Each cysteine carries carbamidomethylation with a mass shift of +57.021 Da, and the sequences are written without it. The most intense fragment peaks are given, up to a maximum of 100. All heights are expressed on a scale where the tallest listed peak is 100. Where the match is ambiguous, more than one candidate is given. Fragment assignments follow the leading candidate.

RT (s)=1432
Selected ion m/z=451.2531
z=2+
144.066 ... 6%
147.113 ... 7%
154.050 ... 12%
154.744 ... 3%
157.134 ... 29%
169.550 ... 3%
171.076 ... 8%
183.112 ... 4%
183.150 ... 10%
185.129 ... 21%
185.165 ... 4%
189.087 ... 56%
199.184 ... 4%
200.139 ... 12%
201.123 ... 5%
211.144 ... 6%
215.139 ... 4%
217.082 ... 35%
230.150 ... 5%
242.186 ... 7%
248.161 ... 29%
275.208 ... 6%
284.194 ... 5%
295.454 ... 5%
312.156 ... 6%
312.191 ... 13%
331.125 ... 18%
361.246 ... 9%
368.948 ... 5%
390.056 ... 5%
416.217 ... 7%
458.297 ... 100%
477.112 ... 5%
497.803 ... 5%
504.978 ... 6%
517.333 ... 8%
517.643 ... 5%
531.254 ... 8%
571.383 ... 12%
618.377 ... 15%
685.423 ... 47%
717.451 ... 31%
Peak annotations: [(147.11, "y1"), (183.15, "IP-28 internal"), (189.09, "a2"), (211.14, "IP internal"), (215.14, "IT internal"), (217.08, "b2"), (230.15, "y2-18"), (248.16, "y2"), (312.19, "PIT internal"), (331.13, "b3"), (361.25, "y3"), (458.30, "y4"), (571.38, "y5"), (685.42, "y6")]
Best hit: SENIPITK, 99%
Chemical formula: C39H68N10O14
Calculated mass: 900.4916 Da
Precursor error: +0.0 ppm
Share of listed intensity explained: 59%
Bond coverage: 6 of 7
Neutral mass: 900.492 Da
Order taken from the database: S1-E2

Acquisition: Material from Arabidopsis thaliana was analysed. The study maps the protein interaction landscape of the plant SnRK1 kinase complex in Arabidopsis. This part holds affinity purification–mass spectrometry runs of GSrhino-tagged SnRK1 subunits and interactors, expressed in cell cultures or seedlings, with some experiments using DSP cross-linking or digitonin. The proteins were cleaved with trypsin.